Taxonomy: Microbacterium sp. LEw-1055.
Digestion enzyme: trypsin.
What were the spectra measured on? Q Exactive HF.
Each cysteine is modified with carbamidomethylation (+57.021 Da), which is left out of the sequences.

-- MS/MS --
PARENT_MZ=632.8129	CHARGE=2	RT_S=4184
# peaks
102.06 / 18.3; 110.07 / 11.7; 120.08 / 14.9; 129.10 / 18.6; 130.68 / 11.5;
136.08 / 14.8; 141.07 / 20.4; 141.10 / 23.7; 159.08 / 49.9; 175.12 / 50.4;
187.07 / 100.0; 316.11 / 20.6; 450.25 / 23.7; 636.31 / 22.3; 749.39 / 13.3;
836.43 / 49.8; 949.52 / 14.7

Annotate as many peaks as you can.
| m/z | ion |
|---|---|
| 175.12 | y1 +R |
| 450.25 | y3 +FQ |
| 636.31 | y5 +AD |
| 749.39 | y6 +I |
| 836.43 | y7 +S |
| 949.52 | y8 +L |
| 187.07 | b2 +GE |
| 316.11 | b3 +E |
| 159.08 | a2 |
| 102.06 | Imm-E |
| 120.08 | Imm-F |

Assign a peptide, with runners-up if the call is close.
GEELSIADFQR (confidence 0.99)